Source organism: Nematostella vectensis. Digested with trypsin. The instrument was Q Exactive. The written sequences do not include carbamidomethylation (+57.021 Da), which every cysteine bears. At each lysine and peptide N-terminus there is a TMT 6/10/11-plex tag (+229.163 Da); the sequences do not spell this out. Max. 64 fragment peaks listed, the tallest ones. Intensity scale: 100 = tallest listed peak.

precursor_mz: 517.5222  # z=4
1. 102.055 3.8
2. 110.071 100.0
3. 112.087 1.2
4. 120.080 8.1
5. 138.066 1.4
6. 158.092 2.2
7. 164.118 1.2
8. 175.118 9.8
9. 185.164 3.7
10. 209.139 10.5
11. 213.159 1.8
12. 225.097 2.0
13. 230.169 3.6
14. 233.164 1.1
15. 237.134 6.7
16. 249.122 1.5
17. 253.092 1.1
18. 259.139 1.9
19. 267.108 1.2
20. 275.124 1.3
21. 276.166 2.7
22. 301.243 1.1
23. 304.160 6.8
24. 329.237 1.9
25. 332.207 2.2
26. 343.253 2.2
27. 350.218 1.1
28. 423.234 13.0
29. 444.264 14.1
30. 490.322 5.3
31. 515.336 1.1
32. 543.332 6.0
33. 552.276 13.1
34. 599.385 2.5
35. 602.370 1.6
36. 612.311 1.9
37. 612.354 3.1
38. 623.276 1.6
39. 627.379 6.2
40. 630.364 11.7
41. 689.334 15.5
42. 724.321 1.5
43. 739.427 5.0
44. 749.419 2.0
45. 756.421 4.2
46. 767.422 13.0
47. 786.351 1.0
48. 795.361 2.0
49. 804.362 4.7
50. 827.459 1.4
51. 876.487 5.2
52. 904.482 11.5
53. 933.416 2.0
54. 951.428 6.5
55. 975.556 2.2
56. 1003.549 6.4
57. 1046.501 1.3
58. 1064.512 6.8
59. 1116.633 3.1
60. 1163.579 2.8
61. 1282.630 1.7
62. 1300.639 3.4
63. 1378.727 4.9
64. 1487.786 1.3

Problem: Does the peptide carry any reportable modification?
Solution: No modification to report.

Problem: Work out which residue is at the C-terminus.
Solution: Arginine (R)

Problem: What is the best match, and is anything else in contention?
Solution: VDVSHHVLFDHEFTR
Confidence in the match: very strong

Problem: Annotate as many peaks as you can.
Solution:
* 110.071 = immonium H
* 689.334 = y5
* 444.264 = b2
* 552.276 = y4
* 423.234 = y3
* 767.422 = b5
* 630.364 = b4
* 904.482 = b6
* 209.139 = int. HV-28
* 175.118 = y1
* 120.080 = immonium F
* 1064.512 = y8
* 237.134 = int. HV
* 951.428 = y7
* 1003.549 = b7
* 543.332 = b3
* 876.487 = a6
* 739.427 = a5
* 1378.727 = b10
* 804.362 = y6
* 102.055 = immonium E
* 185.164 = int. VL-28
* 230.169 = cleaved tag
* 1300.639 = y10
* 612.354 = b4-18
* 1116.633 = b8
* 1163.579 = y9
* 276.166 = y2
* 158.092 = y1-17
* 975.556 = a7
* 933.416 = y7-18
* 749.419 = b5-18
* 225.097 = int. SH
* 259.139 = y2-17
* 329.237 = b1
* 213.159 = int. VL
* 1282.630 = y10-18
* 602.370 = a4
* 249.122 = int. FT
* 1046.501 = y8-18
* 275.124 = int. HH
* 112.087 = immonium R-17
* 267.108 = int. HE
* 301.243 = a1
* 253.092 = int. DH
* 515.336 = a3
* 350.218 = int. HVL
* 786.351 = y6-18

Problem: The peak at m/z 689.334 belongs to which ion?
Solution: That's y5 at m/z 689.334, in other words the last 5 residues (HEFTR), charge 1+.

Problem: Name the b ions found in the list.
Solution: b1, b2, b3, b4, b5, b6, b7, b8 and b10.